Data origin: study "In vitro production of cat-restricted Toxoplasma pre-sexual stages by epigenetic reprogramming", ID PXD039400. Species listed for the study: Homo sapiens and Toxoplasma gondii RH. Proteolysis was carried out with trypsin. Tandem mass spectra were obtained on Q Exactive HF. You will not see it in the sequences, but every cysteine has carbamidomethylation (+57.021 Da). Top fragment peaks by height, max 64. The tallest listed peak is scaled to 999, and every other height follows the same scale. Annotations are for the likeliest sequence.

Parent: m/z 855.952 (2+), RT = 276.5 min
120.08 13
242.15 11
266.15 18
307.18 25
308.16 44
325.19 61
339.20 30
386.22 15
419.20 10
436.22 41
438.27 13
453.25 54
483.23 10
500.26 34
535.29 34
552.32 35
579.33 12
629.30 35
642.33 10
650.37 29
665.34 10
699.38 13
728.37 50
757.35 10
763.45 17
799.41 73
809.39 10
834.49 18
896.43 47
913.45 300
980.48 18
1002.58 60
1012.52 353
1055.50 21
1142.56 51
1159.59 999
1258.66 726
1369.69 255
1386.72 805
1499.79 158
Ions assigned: 120.08 [imm(F)] | 242.15 [internal IQ] | 307.18 [b3-H2O] | 308.16 [b3-NH3] | 325.19 [b3] | 339.20 [internal PIQ] | 386.22 [y4] | 436.22 [b4-NH3] | 438.27 [internal PIQV] | 453.25 [b4] | 483.23 [y5-NH3] | 500.26 [y5] | 535.29 [b5-NH3] | 552.32 [b5] | 629.30 [y6] | 699.38 [b6] | 728.37 [y7] | 799.41 [y8] | 896.43 [y9-NH3] | 913.45 [y9] | 1012.52 [y10] | 1142.56 [y11-NH3] | 1159.59 [y11] | 1258.66 [y12] | 1369.69 [y13-NH3] | 1386.72 [y13] | 1499.79 [y14]
Top candidate: NPIQVFVNAVENGGPR (very strong)
Modifications: none | Source protein: 40S ribosomal protein S5, putative (BN1205_102420, B9PPE8) | Position in protein: 95-110 | Observed mass: 1709.889 Da